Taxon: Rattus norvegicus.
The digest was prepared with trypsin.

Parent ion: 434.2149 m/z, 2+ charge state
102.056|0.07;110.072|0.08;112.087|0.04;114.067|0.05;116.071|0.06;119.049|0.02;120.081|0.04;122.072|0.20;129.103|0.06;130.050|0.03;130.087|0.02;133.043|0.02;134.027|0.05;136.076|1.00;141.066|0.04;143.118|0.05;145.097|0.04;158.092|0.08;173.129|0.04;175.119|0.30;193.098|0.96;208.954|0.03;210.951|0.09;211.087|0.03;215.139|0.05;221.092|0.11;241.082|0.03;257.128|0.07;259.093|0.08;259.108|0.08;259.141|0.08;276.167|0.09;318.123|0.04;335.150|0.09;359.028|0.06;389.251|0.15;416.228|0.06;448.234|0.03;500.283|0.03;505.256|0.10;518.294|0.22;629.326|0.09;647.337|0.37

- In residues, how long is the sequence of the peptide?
  Residue count: 7.

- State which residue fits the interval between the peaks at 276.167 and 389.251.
  The difference is 113.084, which corresponds to leucine or isoleucine (L/I), residue mass 113.084.

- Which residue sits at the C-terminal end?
  Arginine (R).

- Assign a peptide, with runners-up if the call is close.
  GYEELTR
Confidence: 99%
Competing matches: n/a

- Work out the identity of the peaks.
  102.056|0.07 Imm-E;110.072|0.08 n/a;112.087|0.04 Imm-R-NH3;114.067|0.05 n/a;116.071|0.06 n/a;119.049|0.02 n/a;120.081|0.04 n/a;122.072|0.20 n/a;129.103|0.06 n/a;130.050|0.03 n/a;130.087|0.02 n/a;133.043|0.02 n/a;134.027|0.05 n/a;136.076|1.00 Imm-Y;141.066|0.04 n/a;143.118|0.05 n/a;145.097|0.04 n/a;158.092|0.08 y1-NH3;173.129|0.04 n/a;175.119|0.30 y1;193.098|0.96 a2;208.954|0.03 n/a;210.951|0.09 n/a;211.087|0.03 n/a;215.139|0.05 internal LT;221.092|0.11 b2;241.082|0.03 internal EE-H2O;257.128|0.07 n/a;259.093|0.08 internal EE;259.108|0.08 n/a;259.141|0.08 y2-NH3;276.167|0.09 y2;318.123|0.04 n/a;335.150|0.09 n/a;359.028|0.06 n/a;389.251|0.15 y3;416.228|0.06 n/a;448.234|0.03 n/a;500.283|0.03 y4-H2O;505.256|0.10 n/a;518.294|0.22 y4;629.326|0.09 y5-H2O;647.337|0.37 y5

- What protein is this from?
  Protein AMBP (Ambp, Q64240), residues 342 to 348.